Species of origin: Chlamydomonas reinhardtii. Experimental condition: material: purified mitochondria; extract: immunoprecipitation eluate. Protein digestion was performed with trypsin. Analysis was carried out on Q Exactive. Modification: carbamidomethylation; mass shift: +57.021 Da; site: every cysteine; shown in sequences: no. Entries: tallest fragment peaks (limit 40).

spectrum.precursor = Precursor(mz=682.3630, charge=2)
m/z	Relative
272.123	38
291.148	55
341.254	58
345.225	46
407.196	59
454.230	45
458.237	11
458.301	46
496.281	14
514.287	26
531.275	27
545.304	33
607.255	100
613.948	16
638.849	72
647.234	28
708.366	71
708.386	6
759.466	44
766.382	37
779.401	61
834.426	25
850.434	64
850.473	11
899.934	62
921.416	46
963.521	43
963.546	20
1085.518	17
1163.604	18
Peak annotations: y3 at 345.225, y5 at 545.304, y6 at 708.366, y7 at 779.401, y8 at 850.434, y9 at 963.521, y11 at 1163.604, b5 at 514.287, b5-18 at 496.281
Best candidate: LSEALAAYEAGLR
Confidence: very strong
Modifications: none | Elemental formula: C60H98N16O20 | Monoisotopic mass: 1362.7143 Da | Error: -2.1 ppm | Bonds covered: 7 of 12 | Protein match: Peptidase M3A/M3B catalytic domain-containing protein (CHLRE_02g073400v5, A0A2K3DZZ0) | Observed mass: 1362.711 Da | Order not fixed by the main ion series: L1-S2, E3-A4, E9-A10, G11-R13